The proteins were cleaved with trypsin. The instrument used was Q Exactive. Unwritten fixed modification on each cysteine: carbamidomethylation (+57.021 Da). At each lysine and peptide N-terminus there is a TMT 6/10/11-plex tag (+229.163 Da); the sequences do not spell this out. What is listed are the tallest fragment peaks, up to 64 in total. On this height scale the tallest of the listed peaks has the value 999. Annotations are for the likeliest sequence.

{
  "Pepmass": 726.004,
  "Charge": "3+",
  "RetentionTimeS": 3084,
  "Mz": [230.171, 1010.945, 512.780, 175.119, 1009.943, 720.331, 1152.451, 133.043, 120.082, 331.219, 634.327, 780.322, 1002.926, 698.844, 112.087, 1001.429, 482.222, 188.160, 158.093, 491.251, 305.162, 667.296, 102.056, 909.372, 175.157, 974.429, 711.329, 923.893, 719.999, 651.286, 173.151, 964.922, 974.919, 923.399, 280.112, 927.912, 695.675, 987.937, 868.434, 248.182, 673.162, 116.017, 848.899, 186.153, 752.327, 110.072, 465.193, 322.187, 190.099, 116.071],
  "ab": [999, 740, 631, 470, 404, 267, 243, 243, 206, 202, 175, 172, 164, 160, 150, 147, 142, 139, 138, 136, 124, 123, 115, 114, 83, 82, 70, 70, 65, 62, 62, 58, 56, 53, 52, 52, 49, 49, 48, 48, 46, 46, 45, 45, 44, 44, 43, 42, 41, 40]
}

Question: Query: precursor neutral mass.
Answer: 2174.990 Da = 3 × (m/z − 1.00728).

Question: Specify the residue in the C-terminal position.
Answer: The residue is arginine (R).

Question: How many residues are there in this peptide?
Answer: 13 amino acid residues.

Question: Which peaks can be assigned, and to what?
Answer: 175.119 is y1 +R, 322.187 is y2 +F, 482.222 is y3 +C, 667.296 is y5 +AN, 512.780 is y6^2+ +K, 634.327 is y8^2+ +QD, 698.844 is y9^2+ +E, 923.399 is y12^2+ +CCE, 331.219 is b1 +T, 491.251 is b2 +C, 651.286 is b3 +C, 780.322 is b4 +E, 909.372 is b5 +E, 1152.451 is b7 +QD, 927.912 is b11^2+, 1001.429 is b12^2+ +F, 158.093 is y1-NH3, 305.162 is y2-NH3, 465.193 is y3-NH3, 752.327 is a4, 719.999 is parent-H2O^3+, 720.331 is parent-NH3^3+, 102.056 is imm. E, 112.087 is imm. R-NH3, 120.082 is imm. F, 133.043 is imm. C(cam), 230.171 is tag ion

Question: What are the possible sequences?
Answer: TCCEEQDKANCFR
Chance of being right: 99%

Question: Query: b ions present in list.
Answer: b1, b2, b3, b4, b5, b7, b11 and b12.

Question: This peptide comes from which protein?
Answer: Albumin domain-containing protein (AFM, A0ABI7XFI2), residues 191 to 203.